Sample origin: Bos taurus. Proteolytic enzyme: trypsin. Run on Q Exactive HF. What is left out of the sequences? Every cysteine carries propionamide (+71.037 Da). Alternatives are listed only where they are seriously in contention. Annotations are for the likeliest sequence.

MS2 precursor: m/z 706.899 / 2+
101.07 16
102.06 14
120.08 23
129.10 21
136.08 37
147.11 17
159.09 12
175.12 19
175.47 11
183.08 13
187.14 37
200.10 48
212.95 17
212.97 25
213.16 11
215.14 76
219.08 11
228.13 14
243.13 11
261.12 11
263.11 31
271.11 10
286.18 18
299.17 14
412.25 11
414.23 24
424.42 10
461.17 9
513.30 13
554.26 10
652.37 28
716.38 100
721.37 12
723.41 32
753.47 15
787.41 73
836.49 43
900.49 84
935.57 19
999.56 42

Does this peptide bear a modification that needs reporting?
Yes. Modification list: oxidation on M10.

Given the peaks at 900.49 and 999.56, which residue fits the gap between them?
Delta = 99.07; match: valine (V) (residue mass 99.07).

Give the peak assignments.
y1 +R 175.12, y6 716.38, y7 +A 787.41, y8 +L 900.49, y9 +V 999.56, b2 +TL 215.14, b3 +A 286.18, b4 +Q 414.23, b5 +V 513.30, y6-CH4SO 652.37, y7-CH4SO 723.41, y9-CH4SO 935.57, a2 187.14, internal-AQ 200.10, internal-VL 213.16, internal-QV 228.13, internal-AQV 299.17, imm Q 101.07

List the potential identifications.
TLAQVLAPLM[Oxidation]SPR
Confidence in the match: 99%